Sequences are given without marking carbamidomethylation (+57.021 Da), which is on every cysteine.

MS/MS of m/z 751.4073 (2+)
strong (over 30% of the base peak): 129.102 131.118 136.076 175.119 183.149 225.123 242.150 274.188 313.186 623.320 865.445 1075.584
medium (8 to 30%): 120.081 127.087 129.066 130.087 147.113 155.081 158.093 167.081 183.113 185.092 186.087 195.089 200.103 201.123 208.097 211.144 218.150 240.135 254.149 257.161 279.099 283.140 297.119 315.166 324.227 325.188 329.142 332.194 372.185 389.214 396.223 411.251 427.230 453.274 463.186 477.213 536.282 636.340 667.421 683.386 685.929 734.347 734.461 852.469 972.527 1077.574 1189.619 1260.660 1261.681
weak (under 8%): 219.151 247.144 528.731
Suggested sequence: LQANPILESFGNAK (99%)
Modifications: none
Molecular formula: C67H108N18O21
Calculated mass: 1500.7936 Da
Bond coverage: 10 of 13
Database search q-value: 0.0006
Protein: Myosin-10 (MYH10, P35580)
Protein positions: 219-232
Precursor neutral mass: 1500.800 Da
Identified fragments: 147.113 is y(1), 218.150 is y(2), 332.194 is y(3), 389.214 is y(4), 536.282 is y(5), 623.320 is y(6), 865.445 is y(8), 1075.584 is y(10), 1189.619 is y(11), 1260.660 is y(12), 242.150 is b(2), 313.186 is b(3), 427.230 is b(4), 129.102 is y(1)-18, 130.087 is y(1)-17, 201.123 is y(2)-17, 315.166 is y(3)-17, 372.185 is y(4)-17, 734.347 is y(7)-18, 225.123 is b(2)-17, 158.093 is internal AN-28, 183.149 is internal PI-28, 186.087 is internal AN, 200.103 is internal QA, 211.144 is internal PI, 283.140 is internal ANP, 324.227 is internal PIL, 325.188 is internal NPI, 396.223 is internal ANPI, 453.274 is internal PILE, 120.081 is Imm-F

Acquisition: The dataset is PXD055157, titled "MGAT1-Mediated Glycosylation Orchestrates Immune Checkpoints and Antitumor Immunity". Sample from Homo sapiens. The sample: strain: MDA-MB-468; material: cell lysate; extract: anti-Flag immunopurification, on-bead digest. Digestion was done with trypsin. The instrument was Q Exactive Plus, and the fragmentation method was HCD.